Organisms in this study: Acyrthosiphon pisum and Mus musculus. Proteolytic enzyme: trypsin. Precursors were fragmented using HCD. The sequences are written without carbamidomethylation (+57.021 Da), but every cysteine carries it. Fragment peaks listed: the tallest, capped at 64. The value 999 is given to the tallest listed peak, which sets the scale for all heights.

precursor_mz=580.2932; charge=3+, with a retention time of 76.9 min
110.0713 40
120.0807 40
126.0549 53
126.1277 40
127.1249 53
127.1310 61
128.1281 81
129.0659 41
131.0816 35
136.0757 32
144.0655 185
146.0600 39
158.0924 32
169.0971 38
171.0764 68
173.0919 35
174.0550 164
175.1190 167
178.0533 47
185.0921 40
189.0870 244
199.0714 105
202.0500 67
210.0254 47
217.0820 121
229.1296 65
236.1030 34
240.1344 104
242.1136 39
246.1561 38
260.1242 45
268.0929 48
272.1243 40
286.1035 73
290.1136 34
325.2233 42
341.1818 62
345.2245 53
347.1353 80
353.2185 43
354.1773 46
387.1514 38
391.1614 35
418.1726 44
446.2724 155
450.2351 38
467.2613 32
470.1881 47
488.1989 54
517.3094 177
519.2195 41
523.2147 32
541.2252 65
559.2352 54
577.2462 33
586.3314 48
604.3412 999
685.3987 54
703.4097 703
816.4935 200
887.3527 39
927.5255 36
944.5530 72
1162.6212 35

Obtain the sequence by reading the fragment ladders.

The uncharged mass of the precursor at m/z 580.2932 (3+) is 1737.858 Da.

y series, C-terminal end first, starting from the mass of water plus a proton (19.018):
y1 175.1190: +156.1012 = R
y2 246.1561: +71.0371 = A
y3 345.2245: +99.0684 = V
y4 446.2724: +101.0479 = T
y5 517.3094: +71.0370 = A
y6 604.3412: +87.0318 = S
y7 703.4097: +99.0685 = V
y8 816.4935: +113.0838 = L/I
y9 944.5530: +128.0595 = Q
y(n) 1162.6212: +218.0682 = a gap that fits A + M(+15.99), or M + S (order open)
Spacing between the final y ion and MH+: 576.24 = an unresolved gap

b series (read from the N-terminus; start 1.007, a proton):
b2 217.0820: +216.0747 = a gap that fits D + T, or E + S (order open)
b(n) 577.2462: +360.1642 = an unresolved gap

Putting the steps together: [gap 216.0747][gap 360.1642][gap 218.0682]QLVSATVAR. This is not a full sequence. L stands for leucine or isoleucine, which have the same mass.

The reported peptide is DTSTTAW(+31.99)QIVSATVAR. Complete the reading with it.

Gap 216.0747 -> DT (216.075)
Gap 360.1642 -> STTA (360.164)
Gap 218.0682 -> W(+31.99) (218.069)
The whole peptide comes to 1737.853 Da, against 1737.858 measured.

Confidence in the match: 90%
Peak identities: y1-17 at 158.0924, internal-TA at 173.0919, y1 at 175.1190, a2 at 189.0870, b2-18 at 199.0714, b2 at 217.0820, y2-17 at 229.1296, internal-SAT-18 at 242.1136, y2 at 246.1561, internal-SAT at 260.1242, b3-18 at 286.1035, internal-AW(+31.99) at 290.1136, y3 at 345.2245, internal-W(+31.99)Q at 347.1353, b4-18 at 387.1514, internal-TAW(+31.99) at 391.1614, internal-AW(+31.99)Q at 418.1726, y4 at 446.2724, b5-18 at 488.1989, y5 at 517.3094, internal-TAW(+31.99)Q at 519.2195, b6-18 at 559.2352, b6 at 577.2462, y6-18 at 586.3314, y6 at 604.3412, y7-18 at 685.3987, y7 at 703.4097, y8 at 816.4935, y9-17 at 927.5255, y9 at 944.5530, y10 at 1162.6212